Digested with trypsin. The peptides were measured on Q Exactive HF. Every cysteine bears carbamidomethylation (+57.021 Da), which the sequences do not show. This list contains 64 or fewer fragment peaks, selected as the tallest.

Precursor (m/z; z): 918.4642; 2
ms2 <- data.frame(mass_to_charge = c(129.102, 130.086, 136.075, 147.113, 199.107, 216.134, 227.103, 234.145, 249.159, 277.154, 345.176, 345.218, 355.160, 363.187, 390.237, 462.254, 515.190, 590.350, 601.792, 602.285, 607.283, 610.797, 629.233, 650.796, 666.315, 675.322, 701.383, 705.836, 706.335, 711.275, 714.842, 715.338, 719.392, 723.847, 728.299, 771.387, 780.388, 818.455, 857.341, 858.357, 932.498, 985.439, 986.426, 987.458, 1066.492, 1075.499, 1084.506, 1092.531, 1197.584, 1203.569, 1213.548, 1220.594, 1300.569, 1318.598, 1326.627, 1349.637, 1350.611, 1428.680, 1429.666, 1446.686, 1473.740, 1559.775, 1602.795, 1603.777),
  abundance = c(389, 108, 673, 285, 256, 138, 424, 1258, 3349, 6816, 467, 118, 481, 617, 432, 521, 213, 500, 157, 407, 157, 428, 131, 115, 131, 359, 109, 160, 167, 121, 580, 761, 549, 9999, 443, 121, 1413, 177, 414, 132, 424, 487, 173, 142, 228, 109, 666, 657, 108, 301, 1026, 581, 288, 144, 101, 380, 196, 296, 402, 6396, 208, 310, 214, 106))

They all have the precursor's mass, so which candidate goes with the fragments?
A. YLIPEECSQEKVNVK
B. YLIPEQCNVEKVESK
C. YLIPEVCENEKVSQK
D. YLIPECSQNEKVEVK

Choice B (YLIPEQCNVEKVESK).

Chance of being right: 0.99
Peaks accounted for: [(129.102, "y1-H2O"), (130.086, "y1-NH3"), (136.075, "Y immonium"), (147.113, "y1"), (199.107, "PE-CO internal"), (216.134, "y2-H2O"), (227.103, "PE internal"), (234.145, "y2"), (249.159, "a2"), (277.154, "b2"), (345.176, "y3-H2O"), (355.160, "PEQ internal"), (363.187, "y3"), (390.237, "b3"), (462.254, "y4"), (515.190, "PEQC internal"), (590.350, "y5"), (601.792, "y10-H2O^2+"), (602.285, "y10-NH3^2+"), (610.797, "y10^2+"), (629.233, "PEQCN internal"), (666.315, "y11-H2O^2+"), (675.322, "y11^2+"), (701.383, "y6-H2O"), (714.842, "y12-H2O^2+"), (715.338, "y12-NH3^2+"), (719.392, "y6"), (723.847, "y12^2+"), (728.299, "PEQCNV internal"), (771.387, "y13-H2O^2+"), (780.388, "y13^2+"), (818.455, "y7"), (932.498, "y8"), (1075.499, "y9-NH3"), (1092.531, "y9"), (1203.569, "y10-NH3"), (1220.594, "y10"), (1349.637, "y11"), (1428.680, "y12-H2O"), (1429.666, "y12-NH3"), (1446.686, "y12"), (1473.740, "b12"), (1559.775, "y13")]